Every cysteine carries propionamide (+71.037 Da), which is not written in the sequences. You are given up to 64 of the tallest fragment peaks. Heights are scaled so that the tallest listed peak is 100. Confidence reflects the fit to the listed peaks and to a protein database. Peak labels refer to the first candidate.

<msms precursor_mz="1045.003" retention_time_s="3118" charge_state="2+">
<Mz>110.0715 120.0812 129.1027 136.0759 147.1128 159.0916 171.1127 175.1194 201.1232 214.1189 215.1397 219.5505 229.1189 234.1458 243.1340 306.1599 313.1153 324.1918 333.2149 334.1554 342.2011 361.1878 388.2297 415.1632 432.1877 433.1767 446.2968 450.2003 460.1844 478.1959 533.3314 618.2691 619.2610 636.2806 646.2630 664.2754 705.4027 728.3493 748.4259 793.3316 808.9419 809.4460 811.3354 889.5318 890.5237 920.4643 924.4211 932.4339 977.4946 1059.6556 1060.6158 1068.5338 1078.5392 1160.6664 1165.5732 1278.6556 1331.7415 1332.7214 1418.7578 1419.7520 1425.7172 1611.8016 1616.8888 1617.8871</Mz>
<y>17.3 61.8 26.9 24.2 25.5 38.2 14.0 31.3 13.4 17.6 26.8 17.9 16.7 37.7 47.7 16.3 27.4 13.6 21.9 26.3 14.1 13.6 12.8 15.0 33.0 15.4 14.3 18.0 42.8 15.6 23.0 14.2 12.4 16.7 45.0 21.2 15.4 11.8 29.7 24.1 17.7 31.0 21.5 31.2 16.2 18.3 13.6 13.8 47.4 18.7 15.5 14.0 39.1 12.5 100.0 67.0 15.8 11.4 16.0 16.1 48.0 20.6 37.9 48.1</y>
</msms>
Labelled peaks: 147.1128 (y1), 234.1458 (y2), 333.2149 (y3), 446.2968 (y4), 533.3314 (y5), 748.4259 (y7), 920.4643 (y9), 977.4946 (y10), 1078.5392 (y11), 1165.5732 (y12), 1278.6556 (y13), 1425.7172 (y14), 1611.8016 (y15), 478.1959 (b5), 664.2754 (b6), 811.3354 (b7), 924.4211 (b8), 129.1027 (y1-H2O), 313.1153 (b4-H2O), 460.1844 (b5-H2O), 646.2630 (b6-H2O), 793.3316 (b7-H2O), 450.2003 (a5), 636.2806 (a6), 201.1232 (int(LS)), 306.1599 (int(FW-CO)), 334.1554 (int(FW)), 120.0812 (imm F), 159.0916 (imm W)
Top hit: EGSGFWFLSTGGDSQSLVSK
Confidence: secure
Not ruled out: n/a
PTMs: none; Share of listed intensity explained: 57%; Backbone bonds with an ion: 13 of 19; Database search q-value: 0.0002; Protein: Uncharacterized protein (PIB30_043092, A0ABU6TF15); Location: 681-700; Measured neutral mass: 2087.991 Da; Residues the ladder does not order: E1-F5, G12-D13, S14-Q15
Further peaks fit a co-eluting peptide: ELVEPTSGNTGIALAFVAAAR, charge 2, m/z 1044.06; its peaks: 175.1194 (y1), 243.1340 (b2), 342.2011 (b3), 388.2297 (y4), 705.4027 (y7), 889.5318 (y9), 1331.7415 (y14)

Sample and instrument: The proteins had been digested by trypsin. Instrument for these spectra: Q Exactive.